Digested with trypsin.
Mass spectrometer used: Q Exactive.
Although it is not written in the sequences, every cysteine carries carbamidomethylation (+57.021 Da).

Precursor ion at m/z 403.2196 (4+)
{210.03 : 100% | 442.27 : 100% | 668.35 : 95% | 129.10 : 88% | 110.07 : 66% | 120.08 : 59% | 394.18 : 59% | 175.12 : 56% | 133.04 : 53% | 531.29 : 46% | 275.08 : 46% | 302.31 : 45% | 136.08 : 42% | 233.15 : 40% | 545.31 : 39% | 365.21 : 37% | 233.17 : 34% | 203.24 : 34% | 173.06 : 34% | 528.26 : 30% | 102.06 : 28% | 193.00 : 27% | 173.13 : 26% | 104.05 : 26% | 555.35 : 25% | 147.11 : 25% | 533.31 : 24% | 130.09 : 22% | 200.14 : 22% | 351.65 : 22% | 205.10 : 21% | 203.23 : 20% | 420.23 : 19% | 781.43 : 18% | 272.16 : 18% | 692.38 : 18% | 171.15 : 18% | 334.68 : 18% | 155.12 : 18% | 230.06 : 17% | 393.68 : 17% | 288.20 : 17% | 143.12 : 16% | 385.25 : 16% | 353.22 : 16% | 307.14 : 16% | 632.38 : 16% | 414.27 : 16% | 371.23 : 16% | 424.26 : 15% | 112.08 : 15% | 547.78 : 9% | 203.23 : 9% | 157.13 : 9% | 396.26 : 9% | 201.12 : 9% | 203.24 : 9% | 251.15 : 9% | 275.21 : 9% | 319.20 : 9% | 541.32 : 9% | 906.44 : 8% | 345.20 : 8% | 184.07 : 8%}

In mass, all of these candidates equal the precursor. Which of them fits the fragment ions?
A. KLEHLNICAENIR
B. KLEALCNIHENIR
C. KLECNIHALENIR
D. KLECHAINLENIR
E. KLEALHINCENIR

Answer: B, KLEALCNIHENIR.

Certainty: near certain, 99%
Identified fragments: 102.06: imm E, 110.07: imm H, 133.04: imm C(cam), 175.12: y1+, 288.20: y2+, 334.68: y5++, 353.22: b3-H2O+, 371.23: b3+, 414.27: a4+, 424.26: b4-H2O+, 442.27: b4+, 528.26: y8++, 531.29: y4+, 555.35: b5+, 668.35: y5+, 781.43: y6+